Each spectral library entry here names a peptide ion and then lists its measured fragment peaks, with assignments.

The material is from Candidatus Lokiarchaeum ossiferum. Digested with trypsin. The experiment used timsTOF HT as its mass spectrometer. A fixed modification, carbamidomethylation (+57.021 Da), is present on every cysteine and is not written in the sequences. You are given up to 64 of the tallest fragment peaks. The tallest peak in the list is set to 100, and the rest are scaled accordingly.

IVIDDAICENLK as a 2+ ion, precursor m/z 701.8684
• 213.160 : 13 = b2+
• 302.094 : 11
• 328.192 : 13
• 344.144 : 16 = IDD internal
• 345.152 : 7
• 374.235 : 10 = y3+
• 387.270 : 10
• 405.110 : 6
• 415.174 : 22
• 466.201 : 9
• 472.189 : 7
• 486.257 : 6 = y4-NH3+
• 500.204 : 7
• 503.276 : 15 = y4+
• 510.285 : 7
• 514.245 : 7
• 515.795 : 13
• 530.289 : 6
• 556.302 : 10 = b5+
• 565.257 : 6
• 572.219 : 7
• 575.205 : 6
• 591.282 : 12
• 595.783 : 25 = y10++
• 600.293 : 7
• 600.321 : 9
• 613.355 : 6
• 618.804 : 9
• 627.343 : 7 = b6+
• 629.276 : 6
• 645.833 : 7
• 646.281 : 6 = y5-NH3+
• 647.303 : 9
• 661.328 : 9
• 661.358 : 8
• 663.312 : 83 = y5+
• 665.311 : 11
• 665.324 : 7
• 678.316 : 7
• 694.385 : 13
• 738.390 : 7
• 776.380 : 11
• 776.395 : 24 = y6+
• 777.483 : 7
• 778.405 : 6
• 813.401 : 6
• 835.350 : 10
• 847.431 : 32 = y7+
• 849.401 : 8
• 853.427 : 6
• 931.391 : 12
• 944.499 : 7
• 962.461 : 46 = y8+
• 1044.474 : 8
• 1068.475 : 6
• 1077.495 : 100 = y9+
• 1078.479 : 6
• 1165.497 : 7
• 1173.581 : 6
• 1190.572 : 94 = y10+
• 1191.603 : 10
• 1193.577 : 13
• 1290.649 : 8
• 1367.681 : 7
Certainty: 99%

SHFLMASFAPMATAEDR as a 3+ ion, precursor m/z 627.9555
• 300.135 : 10 = APM internal
• 372.158 : 6
• 380.703 : 8
• 396.192 : 8
• 407.183 : 6
• 445.704 : 73 = y8++
• 447.725 : 8
• 452.713 : 6
• 472.647 : 6
• 481.220 : 8 = y9++
• 485.250 : 7 = b4+
• 489.558 : 8
• 490.219 : 9
• 490.229 : 7 = y4+
• 496.736 : 9 = b9++
• 517.291 : 14
• 518.301 : 17
• 522.628 : 7
• 532.224 : 8
• 550.331 : 9
• 563.316 : 7
• 577.914 : 10
• 586.250 : 8
• 591.268 : 9 = y5+
• 592.268 : 12
• 604.955 : 6
• 616.291 : 14 = b5+
• 617.663 : 7
• 619.213 : 6
• 622.598 : 6
• 629.982 : 7
• 631.299 : 7
• 649.311 : 8
• 662.305 : 74 = y6+
• 662.869 : 13
• 662.876 : 7
• 668.657 : 7
• 680.745 : 7
• 682.654 : 6
• 687.333 : 16 = b6+
• 688.322 : 8
• 703.326 : 8
• 712.671 : 6
• 727.401 : 10
• 755.362 : 6
• 756.341 : 17
• 756.352 : 16 = b7-H2O+
• 774.360 : 46 = b7+
• 775.351 : 9 = y7-H2O+
• 783.445 : 15
• 793.350 : 40 = y7+
• 808.443 : 9
• 820.895 : 6
• 847.377 : 6
• 876.436 : 9
• 890.406 : 100 = y8+
• 903.413 : 27 = b8-H2O+
• 921.436 : 14 = b8+
• 961.434 : 7 = y9+
• 963.410 : 6
• 992.464 : 42 = b9+
• 1010.449 : 7
• 1050.592 : 6
• 1144.028 : 7
Certainty: 99%